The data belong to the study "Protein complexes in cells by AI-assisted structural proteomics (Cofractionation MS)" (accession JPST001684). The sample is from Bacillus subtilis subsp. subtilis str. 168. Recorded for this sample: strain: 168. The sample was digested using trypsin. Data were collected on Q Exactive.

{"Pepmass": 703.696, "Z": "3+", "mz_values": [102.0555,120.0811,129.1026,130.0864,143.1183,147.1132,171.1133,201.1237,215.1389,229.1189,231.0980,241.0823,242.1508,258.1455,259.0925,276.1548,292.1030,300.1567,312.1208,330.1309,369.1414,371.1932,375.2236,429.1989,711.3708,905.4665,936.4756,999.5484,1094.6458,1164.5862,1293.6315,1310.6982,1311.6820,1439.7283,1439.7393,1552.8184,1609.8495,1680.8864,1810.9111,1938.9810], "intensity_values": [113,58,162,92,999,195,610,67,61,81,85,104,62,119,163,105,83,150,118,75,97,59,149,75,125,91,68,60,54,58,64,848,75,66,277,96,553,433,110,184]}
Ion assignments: 147.1132 y(1), 276.1548 y(2), 375.2236 y(3), 999.5484 y(8), 1310.6982 y(11), 1439.7393 y(12), 1552.8184 y(13), 1609.8495 y(14), 1680.8864 y(15), 905.4665 y(16)++, 1938.9810 y(17), 171.1133 b(2), 300.1567 b(3), 429.1989 b(4), 129.1026 y(1)-H2O, 130.0864 y(1)-NH3, 258.1455 y(2)-H2O, 711.3708 y(12)-H2O++, 143.1183 a(2), 201.1237 internal-VE-CO, 229.1189 internal-VE, 231.0980 internal-EE-CO, 241.0823 internal-EE-H2O, 242.1508 internal-AGI, 259.0925 internal-EE, 312.1208 internal-EEA-H2O, 330.1309 internal-EEA, 371.1932 internal-EAGI, 102.0555 imm(E)
Candidates, best first:
1) AVEEAGIEPVDRPE[Methyl]IDVEK, probability 40%
2) AVEEAGIEPVDR[Methyl]PEIDVEK, probability 25%
3) AVEEAGIEPVDRPEID[Methyl]VEK, probability 20%
The fragments leave the site open.
Neutral mass: 2108.066 Da